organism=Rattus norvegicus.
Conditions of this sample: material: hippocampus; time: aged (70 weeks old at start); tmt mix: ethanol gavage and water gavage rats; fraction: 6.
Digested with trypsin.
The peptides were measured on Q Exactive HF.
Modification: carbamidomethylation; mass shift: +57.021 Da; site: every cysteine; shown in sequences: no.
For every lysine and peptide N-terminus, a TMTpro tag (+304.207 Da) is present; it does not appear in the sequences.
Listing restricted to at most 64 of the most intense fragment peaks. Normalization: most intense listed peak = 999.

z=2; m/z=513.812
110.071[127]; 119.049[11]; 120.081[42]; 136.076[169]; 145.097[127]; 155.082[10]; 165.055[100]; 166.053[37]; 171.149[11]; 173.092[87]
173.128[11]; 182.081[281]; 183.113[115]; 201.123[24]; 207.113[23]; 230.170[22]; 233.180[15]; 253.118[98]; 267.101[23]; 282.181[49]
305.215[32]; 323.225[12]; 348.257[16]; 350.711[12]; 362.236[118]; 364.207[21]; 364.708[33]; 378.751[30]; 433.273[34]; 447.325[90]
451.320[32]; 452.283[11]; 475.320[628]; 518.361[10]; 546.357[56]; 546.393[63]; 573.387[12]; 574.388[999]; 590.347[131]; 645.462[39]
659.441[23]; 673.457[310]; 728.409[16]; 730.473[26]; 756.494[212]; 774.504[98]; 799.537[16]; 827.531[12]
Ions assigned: y1+ +Y at 182.081 | y2+ +A at 253.118 | b1+ +G at 362.236 | b2+ +I at 475.320 | b3+ +V at 574.388 | b4+ +V at 673.457 | b5+ +T at 774.504 | b5-H2O+ at 756.494 | b6-H2O+ at 827.531 | a2+ at 447.325 | a3+ at 546.393 | a4+ at 645.462 | internal-TA-CO at 145.097 | internal-TA-H2O at 155.082 | internal-TA at 173.092 | internal-VT-CO at 173.128 | internal-VT-H2O at 183.113 | internal-VT at 201.123 | imm. Y at 136.076 | tag ion at 305.215
Putative IDs:
1. GIVVTAY (0.99)
Modified residues: only the fixed ones; Calculated monoisotopic mass: 1025.6082 Da; Matched intensity: 79%; Backbone bonds with an ion: 6 of 6; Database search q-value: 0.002; Precursor neutral mass: 1025.609 Da; Cleavage: one end was not made by the enzyme; Stretches of unproven order: none